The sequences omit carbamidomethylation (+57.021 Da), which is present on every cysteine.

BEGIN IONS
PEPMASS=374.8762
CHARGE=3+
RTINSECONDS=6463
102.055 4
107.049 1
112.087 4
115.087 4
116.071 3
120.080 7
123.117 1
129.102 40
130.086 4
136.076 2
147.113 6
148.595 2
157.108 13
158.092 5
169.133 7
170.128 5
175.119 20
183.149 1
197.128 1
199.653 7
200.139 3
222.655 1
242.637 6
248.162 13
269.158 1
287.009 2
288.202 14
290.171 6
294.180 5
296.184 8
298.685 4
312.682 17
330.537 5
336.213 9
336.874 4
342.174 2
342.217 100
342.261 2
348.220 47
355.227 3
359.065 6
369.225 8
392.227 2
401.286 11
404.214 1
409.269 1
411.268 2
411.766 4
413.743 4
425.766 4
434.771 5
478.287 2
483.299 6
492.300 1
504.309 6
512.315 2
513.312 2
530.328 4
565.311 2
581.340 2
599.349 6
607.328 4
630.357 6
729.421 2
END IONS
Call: RRLS(ph)ELLR
Certainty: 0.99
Formula: C44H84N17O15P
Precursor mass error: -0.2 ppm
Cleavages seen: 5 of 7
Protein match: Heat shock protein HSP 90-beta (HSP90AB1, P08238)
Species: Homo sapiens
Residues the ladder does not order: L3-S4
Annotation: 342.217 (p-H3PO4³⁺), 175.119 (y1), 312.682 (b5-H3PO4²⁺), 288.202 (y2), 157.108 (b2²⁺), 248.162 (b4-H3PO4²⁺), 401.286 (y3), 296.184 (b2-NH3), 369.225 (b6-H3PO4²⁺), 599.349 (y5-H3PO4), 434.771 (y7-H3PO4²⁺), 158.092 (y1-NH3), 112.087 (imm(R-NH3)), 102.055 (imm(E)), 530.328 (y4), 425.766 (b7-H3PO4²⁺), 512.315 (y4-H2O), 148.595 (b2-NH3²⁺), 409.269 (b3-NH3)

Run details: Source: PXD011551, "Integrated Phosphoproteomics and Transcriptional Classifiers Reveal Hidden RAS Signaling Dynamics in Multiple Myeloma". Species: Homo sapiens. Sample conditions: health: multiple myeloma; strain: AMO-1; extract: phosphopeptide enrichment (Fe3+-IMAC). The digest was prepared with trypsin. These are HCD spectra acquired on Q Exactive Plus.